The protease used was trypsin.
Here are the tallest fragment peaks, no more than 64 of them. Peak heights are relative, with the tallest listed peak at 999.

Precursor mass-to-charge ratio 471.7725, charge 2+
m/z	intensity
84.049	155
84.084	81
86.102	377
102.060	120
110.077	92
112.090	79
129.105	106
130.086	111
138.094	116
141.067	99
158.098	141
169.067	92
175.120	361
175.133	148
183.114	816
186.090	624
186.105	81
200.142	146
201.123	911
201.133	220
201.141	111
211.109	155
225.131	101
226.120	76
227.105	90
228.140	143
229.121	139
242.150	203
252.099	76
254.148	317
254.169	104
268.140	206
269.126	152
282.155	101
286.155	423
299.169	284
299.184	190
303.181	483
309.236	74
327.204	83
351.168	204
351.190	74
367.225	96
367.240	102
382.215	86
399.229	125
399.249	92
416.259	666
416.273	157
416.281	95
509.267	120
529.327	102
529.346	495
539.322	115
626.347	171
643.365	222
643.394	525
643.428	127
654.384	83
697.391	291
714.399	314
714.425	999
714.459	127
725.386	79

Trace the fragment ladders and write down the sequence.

The precursor m/z of 471.7725 at charge 2+ translates to a neutral mass of 941.530 Da.

Start at 19.018 (water plus a proton) and follow the y series from the C-terminus:
y1 175.120: +156.102 = R
y2 303.181: +128.061 = Q
y3 416.259: +113.078 = L/I
y4 529.346: +113.087 = L/I
y5 643.394: +114.048 = N
y6 714.425: +71.031 = A
The gap from the last y ion to the whole peptide (MH+) is 228.11, which corresponds to a gap that fits D + L/I, or E + V, or M + P (order open)

Reading, N- to C-terminus: <228.11>ANLLQR (unresolved stretches are given as masses). Leu and Ile weigh the same, so both are written L.

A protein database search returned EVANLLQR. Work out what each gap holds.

228.11 Da is EV, whose residues add up to 228.111.
Its calculated mass is 941.529 Da, and the precursor gives 941.530.

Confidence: 99%
Fragment assignments: y6 = 714.43; a2 = 201.12; y3 = 416.26; int AN = 186.09; y5 = 643.39; y4 = 529.35; y2 = 303.18; y2-NH3 = 286.16; y1 = 175.12; y6-NH3 = 697.39; int LQ = 242.15; b2-H2O = 211.11; b2 = 229.12; y3-NH3 = 399.23; b5-H2O = 509.27